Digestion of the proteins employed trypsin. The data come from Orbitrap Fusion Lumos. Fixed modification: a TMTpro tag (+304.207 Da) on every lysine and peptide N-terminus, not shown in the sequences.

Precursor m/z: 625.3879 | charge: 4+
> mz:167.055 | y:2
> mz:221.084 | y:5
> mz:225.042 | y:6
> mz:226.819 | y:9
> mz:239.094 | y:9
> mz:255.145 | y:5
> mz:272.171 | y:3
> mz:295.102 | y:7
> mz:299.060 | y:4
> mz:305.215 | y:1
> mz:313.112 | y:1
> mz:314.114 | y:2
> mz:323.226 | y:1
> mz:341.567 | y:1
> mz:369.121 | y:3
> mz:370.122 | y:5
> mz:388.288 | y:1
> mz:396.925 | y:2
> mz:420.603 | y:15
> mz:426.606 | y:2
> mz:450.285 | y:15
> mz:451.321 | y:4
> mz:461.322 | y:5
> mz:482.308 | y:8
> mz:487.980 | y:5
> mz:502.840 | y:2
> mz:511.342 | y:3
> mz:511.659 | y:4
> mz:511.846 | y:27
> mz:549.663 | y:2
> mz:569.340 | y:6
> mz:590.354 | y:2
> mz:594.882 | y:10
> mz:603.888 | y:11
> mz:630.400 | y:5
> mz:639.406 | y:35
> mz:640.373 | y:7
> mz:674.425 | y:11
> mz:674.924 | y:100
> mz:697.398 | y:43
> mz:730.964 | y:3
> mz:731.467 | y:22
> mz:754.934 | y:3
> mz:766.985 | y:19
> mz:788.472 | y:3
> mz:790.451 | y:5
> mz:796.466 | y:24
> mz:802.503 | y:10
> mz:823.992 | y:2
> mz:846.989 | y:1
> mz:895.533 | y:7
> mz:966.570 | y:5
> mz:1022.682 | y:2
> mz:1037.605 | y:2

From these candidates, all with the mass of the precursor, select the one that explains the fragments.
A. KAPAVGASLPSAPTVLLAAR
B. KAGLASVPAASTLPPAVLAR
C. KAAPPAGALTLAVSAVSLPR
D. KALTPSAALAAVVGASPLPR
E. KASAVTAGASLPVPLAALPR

Selected: D, KALTPSAALAAVVGASPLPR.

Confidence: 99%
Interpreted peaks: 255.145 y2-NH3, 272.171 y2, 305.215 tag ion, 461.322 b3^2, 482.308 y4, 502.840 b4-H2O^2, 511.846 b4^2, 569.340 y5, 594.882 b6-H2O^2, 603.888 b6^2, 630.400 b7-H2O^2, 639.406 b7^2, 640.373 y6, 674.924 b8^2, 697.398 y7, 731.467 b9^2, 766.985 b10^2, 796.466 y8, 802.503 b11^2, 895.533 y9, 966.570 y10, 1022.682 b4, 1037.605 y11